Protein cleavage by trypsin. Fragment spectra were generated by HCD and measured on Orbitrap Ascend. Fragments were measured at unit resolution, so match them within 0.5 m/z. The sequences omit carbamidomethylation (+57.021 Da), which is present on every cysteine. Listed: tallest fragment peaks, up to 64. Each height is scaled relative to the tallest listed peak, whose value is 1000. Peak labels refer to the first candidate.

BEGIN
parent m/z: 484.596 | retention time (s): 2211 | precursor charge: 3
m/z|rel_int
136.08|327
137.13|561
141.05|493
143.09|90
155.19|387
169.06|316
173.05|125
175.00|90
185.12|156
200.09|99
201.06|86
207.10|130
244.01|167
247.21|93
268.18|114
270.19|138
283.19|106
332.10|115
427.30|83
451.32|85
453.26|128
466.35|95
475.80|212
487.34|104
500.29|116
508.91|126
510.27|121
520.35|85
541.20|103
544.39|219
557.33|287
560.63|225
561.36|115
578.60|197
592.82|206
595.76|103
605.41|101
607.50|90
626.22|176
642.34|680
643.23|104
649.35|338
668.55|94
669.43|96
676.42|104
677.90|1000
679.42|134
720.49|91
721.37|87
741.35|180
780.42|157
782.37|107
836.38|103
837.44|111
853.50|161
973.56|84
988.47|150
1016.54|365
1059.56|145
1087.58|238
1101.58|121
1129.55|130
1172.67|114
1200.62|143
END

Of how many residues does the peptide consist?
It has 12 residues.

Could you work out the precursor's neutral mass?
1450.766 Da, which is the difference m/z − 1.00728 multiplied by 3.

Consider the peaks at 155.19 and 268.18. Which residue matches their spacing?
The gap amounts to 112.99; the matching residue is leucine or isoleucine (L/I) at residue mass 113.08.

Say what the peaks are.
[(155.19, "y1+"), (268.18, "y2+"), (453.26, "y4+"), (679.42, "y6+"), (973.56, "y8+"), (487.34, "y8++"), (642.34, "y10++"), (677.90, "y11++"), (169.06, "b2+"), (332.10, "b3+"), (500.29, "b8++"), (557.33, "b9++"), (592.82, "b10++"), (649.35, "b11++"), (137.13, "y1-H2O+"), (141.05, "a2+"), (136.08, "imm Y")]

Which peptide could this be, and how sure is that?
PAYFQR(+10.01)PENALK(+8.01) (99%)

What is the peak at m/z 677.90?
Identity of m/z 677.90: y11++ - the last 11 residues (AYFQRPENALK), charge 2+.

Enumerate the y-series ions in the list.
y1, y2, y4, y6, y8, y10 and y11.

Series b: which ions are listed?
b2, b3, b8, b9, b10 and b11.

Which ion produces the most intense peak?
m/z 677.90, ion y11++, the last 11 residues (AYFQRPENALK), charge 2+.